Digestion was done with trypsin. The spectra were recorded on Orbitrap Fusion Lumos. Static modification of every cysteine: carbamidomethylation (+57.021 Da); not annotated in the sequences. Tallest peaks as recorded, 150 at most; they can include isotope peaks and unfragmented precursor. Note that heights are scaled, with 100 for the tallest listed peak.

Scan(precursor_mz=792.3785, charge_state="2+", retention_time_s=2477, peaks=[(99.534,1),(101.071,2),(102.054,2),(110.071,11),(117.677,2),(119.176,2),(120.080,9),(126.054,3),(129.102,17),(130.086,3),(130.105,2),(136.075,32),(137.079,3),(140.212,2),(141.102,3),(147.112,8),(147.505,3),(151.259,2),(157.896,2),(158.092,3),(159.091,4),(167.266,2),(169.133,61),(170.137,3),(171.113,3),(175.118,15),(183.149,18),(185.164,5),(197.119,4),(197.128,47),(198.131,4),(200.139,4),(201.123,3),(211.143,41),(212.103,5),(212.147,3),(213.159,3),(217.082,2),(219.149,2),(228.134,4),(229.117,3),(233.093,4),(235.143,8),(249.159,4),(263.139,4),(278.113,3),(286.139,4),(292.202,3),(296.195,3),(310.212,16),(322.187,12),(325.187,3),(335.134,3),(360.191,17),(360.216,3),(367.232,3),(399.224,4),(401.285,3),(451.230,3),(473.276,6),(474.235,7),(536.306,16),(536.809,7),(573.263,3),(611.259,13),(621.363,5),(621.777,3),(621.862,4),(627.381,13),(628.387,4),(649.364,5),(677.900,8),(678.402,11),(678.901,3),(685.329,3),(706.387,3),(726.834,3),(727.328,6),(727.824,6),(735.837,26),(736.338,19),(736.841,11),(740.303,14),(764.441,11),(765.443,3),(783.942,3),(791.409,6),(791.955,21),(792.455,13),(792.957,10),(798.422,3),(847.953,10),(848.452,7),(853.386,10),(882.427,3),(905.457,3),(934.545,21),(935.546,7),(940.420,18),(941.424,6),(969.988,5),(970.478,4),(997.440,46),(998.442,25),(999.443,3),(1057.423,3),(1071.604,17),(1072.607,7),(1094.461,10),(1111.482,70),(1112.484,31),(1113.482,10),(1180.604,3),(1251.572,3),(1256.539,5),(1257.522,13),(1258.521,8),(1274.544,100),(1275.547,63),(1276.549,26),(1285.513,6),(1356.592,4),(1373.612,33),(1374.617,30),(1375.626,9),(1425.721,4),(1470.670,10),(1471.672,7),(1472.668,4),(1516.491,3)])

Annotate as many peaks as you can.
m/z 175.118: y1
m/z 322.187: y2
m/z 451.230: y3
m/z 611.259: y4
m/z 740.303: y5
m/z 853.386: y6
m/z 940.420: y7
m/z 997.440: y8
m/z 1111.482: y9
m/z 1274.544: y10
m/z 1373.612: y11
m/z 1470.670: y12
m/z 735.837: y12++
m/z 211.143: b2
m/z 310.212: b3
m/z 473.276: b4
m/z 158.092: y1-NH3
m/z 1094.461: y9-NH3
m/z 1256.539: y10-H2O
m/z 1257.522: y10-NH3
m/z 1356.592: y11-NH3
m/z 726.834: y12-H2O++
m/z 727.328: y12-NH3++
m/z 292.202: b3-H2O
m/z 183.149: a2
m/z 169.133: internal PV-CO
m/z 197.128: internal PV
m/z 201.123: internal SL
m/z 235.143: internal VY-CO
m/z 263.139: internal VY
m/z 278.113: internal YN
m/z 335.134: internal YNG
m/z 360.191: internal PVY
m/z 474.235: internal PVYN
m/z 102.054: E immonium
m/z 120.080: F immonium
m/z 136.075: Y immonium
m/z 137.079: Y immonium isotope
m/z 170.137: internal PV-CO isotope
m/z 198.131: internal PV isotope
m/z 212.147: b2 isotope
m/z 727.824: y12-NH3++ isotope
m/z 736.338: y12++ isotope
m/z 736.841: y12++ 2nd isotope
m/z 941.424: y7 isotope
m/z 998.442: y8 isotope
m/z 999.443: y8 2nd isotope
m/z 1112.484: y9 isotope
m/z 1113.482: y9 2nd isotope
m/z 1258.521: y10-NH3 isotope
m/z 1275.547: y10 isotope
m/z 1276.549: y10 2nd isotope
m/z 1374.617: y11 isotope
m/z 1375.626: y11 2nd isotope
m/z 1471.672: y12 isotope
m/z 1472.668: y12 2nd isotope

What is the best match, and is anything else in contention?
IPVYNGSLECEFR [99%]

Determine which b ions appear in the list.
b2, b3 and b4.

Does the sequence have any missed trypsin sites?
It has none.

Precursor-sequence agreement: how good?
Compared with the calculated m/z (792.3798), the error amounts to -1.6 ppm.

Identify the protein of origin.
Methyltransferase (PI172_2002, A0AAD1BK34), residues 370 to 382; the same sequence is also encoded elsewhere (other genes: 11).